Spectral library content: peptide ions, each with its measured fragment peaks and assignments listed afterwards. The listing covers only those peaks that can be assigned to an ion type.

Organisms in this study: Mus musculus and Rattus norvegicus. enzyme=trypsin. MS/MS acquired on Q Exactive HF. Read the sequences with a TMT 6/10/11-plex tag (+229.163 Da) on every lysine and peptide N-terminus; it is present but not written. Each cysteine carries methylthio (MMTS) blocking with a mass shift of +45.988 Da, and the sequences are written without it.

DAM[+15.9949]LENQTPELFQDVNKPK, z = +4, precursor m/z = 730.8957
{120.0803, 20}(F immonium) {199.1062, 11}(internal TP) {226.0806, 7}(internal EN-H2O)
{227.1011, 34}(internal PE) {230.1685, 100}(cleaved tag) {244.0916, 6}(internal EN)
{345.1943, 11}(b1) {376.2727, 32}(y1) {388.2363, 9}(a2)
{416.2310, 41}(b2) {473.3238, 41}(y2) {499.2694, 9}(b3-CH4SO)
{563.2661, 26}(b3) {579.8629, 22}(y6++) {643.8932, 24}(y7++)
{676.3495, 11}(b4) {717.4286, 24}(y8++) {773.9660, 23}(y9++)
{805.3935, 9}(b5) {887.0156, 85}(y11++) {1148.5433, 8}(b8)
How sure: 99%

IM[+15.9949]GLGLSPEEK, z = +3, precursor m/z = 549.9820
{199.1063, 21}(internal PE-CO) {227.1010, 16}(internal PE) {230.1687, 100}(cleaved tag)
{258.1432, 4}(internal GLS) {315.2570, 31}(a1) {343.2527, 36}(b1)
{366.2079, 45}(y4++) {376.2733, 44}(y1) {409.7242, 7}(y5++)
{426.2882, 4}(b2-CH4SO) {483.3099, 19}(b3-CH4SO) {490.2845, 7}(b2)
{505.3149, 62}(y2) {547.3092, 24}(b3) {596.3937, 7}(b4-CH4SO)
{616.3469, 7}(y3-H2O) {632.3950, 11}(a4) {634.3580, 42}(y3)
{653.4138, 24}(b5-CH4SO) {660.3920, 14}(b4) {717.4127, 63}(b5)
{731.4092, 60}(y4) {766.4957, 5}(b6-CH4SO) {802.5024, 7}(a6)
{830.4954, 16}(b6) {853.5320, 14}(b7-CH4SO) {917.5321, 23}(b7)
How sure: 99%

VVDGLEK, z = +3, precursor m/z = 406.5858
{230.1685, 100}(cleaved tag) {244.1557, 12}(y2-H2O++) {301.2416, 29}(a1)
{329.2362, 56}(b1) {376.2730, 80}(y1) {428.3039, 25}(b2)
{487.3035, 23}(y2-H2O) {505.3152, 67}(y2) {543.3307, 58}(b3)
{600.3517, 83}(b4) {713.4326, 10}(b5)
How sure: 99%

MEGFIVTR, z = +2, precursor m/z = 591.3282
{112.0865, 5}(R-NH3 immonium) {120.0802, 49}(F immonium) {158.0913, 18}(y1-NH3)
{175.1179, 61}(y1) {187.0700, 7}(internal EG) {230.1686, 100}(cleaved tag)
{259.1385, 25}(y2-NH3) {333.2131, 21}(a1) {334.1374, 6}(internal EGF)
{361.2101, 23}(b1) {490.2495, 36}(b2) {547.2714, 47}(b3)
{582.3218, 14}(precursor-H2O++) {666.3437, 43}(a4) {692.4039, 29}(y6)
{694.3392, 39}(b4) {807.4242, 34}(b5) {821.4445, 13}(y7)
{906.4921, 27}(b6) {1007.5323, 6}(b7)
How sure: 99%